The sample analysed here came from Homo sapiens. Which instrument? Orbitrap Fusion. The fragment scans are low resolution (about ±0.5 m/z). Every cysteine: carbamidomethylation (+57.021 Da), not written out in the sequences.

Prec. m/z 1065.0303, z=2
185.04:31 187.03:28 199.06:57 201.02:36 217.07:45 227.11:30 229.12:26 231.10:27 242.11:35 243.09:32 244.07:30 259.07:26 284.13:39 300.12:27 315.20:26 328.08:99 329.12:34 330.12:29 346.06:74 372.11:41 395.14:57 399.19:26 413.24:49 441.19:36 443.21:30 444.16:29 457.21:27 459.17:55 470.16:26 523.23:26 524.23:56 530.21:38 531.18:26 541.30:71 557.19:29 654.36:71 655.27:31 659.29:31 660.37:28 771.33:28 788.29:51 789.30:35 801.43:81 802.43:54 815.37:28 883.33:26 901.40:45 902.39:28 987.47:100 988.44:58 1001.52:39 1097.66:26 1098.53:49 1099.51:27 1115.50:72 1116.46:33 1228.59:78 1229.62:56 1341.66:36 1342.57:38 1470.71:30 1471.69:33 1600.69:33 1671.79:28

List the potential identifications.
DTELAEELLQWFLQEEK[Label:13C(6)15N(2)]
Match confidence: high, 99%

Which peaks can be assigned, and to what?
987.47: y7+, 328.08: b3-H2O+, 801.43: y6+, 1228.59: y9+, 346.06: b3+, 1115.50: y8+, 654.36: y5+, 541.30: y4+, 988.44: y7+ isotope, 199.06: b2-H2O+, 1229.62: y9+ isotope, 459.17: b4+, 802.43: y6+ isotope, 788.29: b7+, 413.24: y3+, 901.40: b8+, 217.07: b2+, 284.13: y2+, 530.21: b5+, 1341.66: y10+, 441.19: b4-H2O+, 1116.46: y8+ isotope, 1471.69: y11+ isotope, 655.27: y5+ isotope, 659.29: b6+, 1470.71: y11+, 902.39: b8+ isotope, 523.23: y4-H2O+, 883.33: b8-H2O+

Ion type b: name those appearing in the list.
b2, b3, b4, b5, b6, b7 and b8.

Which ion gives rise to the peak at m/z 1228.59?
The ion y9+ accounts for m/z 1228.59: the last 9 residues (LQWFLQEEK), charge 1+.

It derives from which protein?
Clathrin heavy chain 1 (CLTC, Q00610), residues 1546 to 1562.